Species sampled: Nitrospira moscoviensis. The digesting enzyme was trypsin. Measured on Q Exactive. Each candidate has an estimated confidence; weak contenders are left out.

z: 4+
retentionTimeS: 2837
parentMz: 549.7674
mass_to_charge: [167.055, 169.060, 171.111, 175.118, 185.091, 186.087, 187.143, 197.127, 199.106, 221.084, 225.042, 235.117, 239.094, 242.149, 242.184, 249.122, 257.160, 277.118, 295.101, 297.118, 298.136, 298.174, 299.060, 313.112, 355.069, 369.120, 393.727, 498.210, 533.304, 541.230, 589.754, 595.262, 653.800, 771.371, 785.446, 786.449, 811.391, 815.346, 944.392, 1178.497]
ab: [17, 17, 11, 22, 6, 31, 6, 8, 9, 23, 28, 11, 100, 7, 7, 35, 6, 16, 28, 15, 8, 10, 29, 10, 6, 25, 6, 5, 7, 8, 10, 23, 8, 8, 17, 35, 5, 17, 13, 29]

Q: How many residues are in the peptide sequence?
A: A total of 18 residues.

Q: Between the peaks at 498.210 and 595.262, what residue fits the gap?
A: Difference 97.052, in line with proline (P) (residue mass 97.053).

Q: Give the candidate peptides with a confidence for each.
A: FEGQLTTIKPHEGYPC(+57.02)YR, probability 0.99

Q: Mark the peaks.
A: y1 at 175.118, y3 at 498.210, y4 at 595.262, y4^2+ at 298.136, y6 at 815.346, y7 at 944.392, y8^2+ at 541.230, y9 at 1178.497, y9^2+ at 589.754, y10^2+ at 653.800, y13^2+ at 811.391, b2 at 277.118, a2 at 249.122

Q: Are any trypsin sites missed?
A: The peptide contains none.